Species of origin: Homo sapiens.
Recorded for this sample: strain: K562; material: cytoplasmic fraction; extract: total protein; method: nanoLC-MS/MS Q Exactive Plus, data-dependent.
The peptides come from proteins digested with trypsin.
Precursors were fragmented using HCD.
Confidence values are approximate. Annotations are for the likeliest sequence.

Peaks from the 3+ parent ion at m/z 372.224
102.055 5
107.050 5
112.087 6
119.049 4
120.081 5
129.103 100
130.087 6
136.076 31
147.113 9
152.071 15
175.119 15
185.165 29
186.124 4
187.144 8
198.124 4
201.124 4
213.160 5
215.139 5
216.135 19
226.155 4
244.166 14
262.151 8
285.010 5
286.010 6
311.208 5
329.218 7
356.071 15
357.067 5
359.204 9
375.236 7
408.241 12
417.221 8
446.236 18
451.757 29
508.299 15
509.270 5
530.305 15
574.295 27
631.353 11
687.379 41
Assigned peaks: {"y6": 687.38, "y8(2+)": 451.76, "a2": 185.17, "y5": 574.30, "y4": 446.24, "y1": 175.12, "y9(2+)": 508.30, "y7(2+)": 408.24, "y3": 359.20, "y2": 262.15, "internal LSK": 329.22, "immonium R-NH3": 112.09, "internal LSK-H2O": 311.21, "b2": 213.16}
Shortlist: {"VLSKLQSPSR": "99%"}
Theoretical neutral mass: 1113.6506 Da
Explained intensity: 41%
Bond coverage: 9 of 9
From protein: Protein phosphatase 1 regulatory subunit 14A (PPP1R14A, Q96A00)
Location: 10-19
Species: Homo sapiens
Neutral mass: 1113.650 Da